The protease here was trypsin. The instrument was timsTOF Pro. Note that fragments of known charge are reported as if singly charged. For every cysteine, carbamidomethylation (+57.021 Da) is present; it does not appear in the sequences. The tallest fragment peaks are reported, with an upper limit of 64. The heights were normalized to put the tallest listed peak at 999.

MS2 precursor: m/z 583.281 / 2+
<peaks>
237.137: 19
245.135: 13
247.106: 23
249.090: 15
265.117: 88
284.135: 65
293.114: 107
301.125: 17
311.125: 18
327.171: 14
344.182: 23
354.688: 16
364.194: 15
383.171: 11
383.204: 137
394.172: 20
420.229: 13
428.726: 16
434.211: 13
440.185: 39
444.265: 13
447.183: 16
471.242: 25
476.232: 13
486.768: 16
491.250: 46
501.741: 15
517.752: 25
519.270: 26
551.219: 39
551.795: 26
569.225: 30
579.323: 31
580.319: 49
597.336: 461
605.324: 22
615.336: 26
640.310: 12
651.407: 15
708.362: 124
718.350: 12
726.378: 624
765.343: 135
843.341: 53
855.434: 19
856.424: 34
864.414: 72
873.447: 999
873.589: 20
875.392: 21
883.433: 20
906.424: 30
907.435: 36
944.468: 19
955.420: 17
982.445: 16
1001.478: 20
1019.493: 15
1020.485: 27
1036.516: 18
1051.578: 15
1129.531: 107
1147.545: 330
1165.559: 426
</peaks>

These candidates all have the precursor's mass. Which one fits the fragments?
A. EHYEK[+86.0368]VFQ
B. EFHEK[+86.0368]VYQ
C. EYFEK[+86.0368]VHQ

EYFEK[+86.0368]VHQ, listed as C.

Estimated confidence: highly likely, 90%
Fragment matches: 237.14 is internal VH, 265.12 is a2, 284.14 is y2, 293.11 is b2, 344.18 is internal EK[+86.0368], 354.69 is y5-18^2+, 383.20 is y3, 440.19 is b3, 491.25 is internal FEK[+86.0368], 551.22 is b4-18, 569.23 is b4, 579.32 is y4-18, 597.34 is y4, 708.36 is y5-18, 726.38 is y5, 765.34 is b5-18, 855.43 is y6-18, 856.42 is y6-17, 864.41 is b6-18, 873.45 is y6, 1001.48 is b7-18, 1019.49 is b7, 1036.52 is y7, 1165.56 is precursor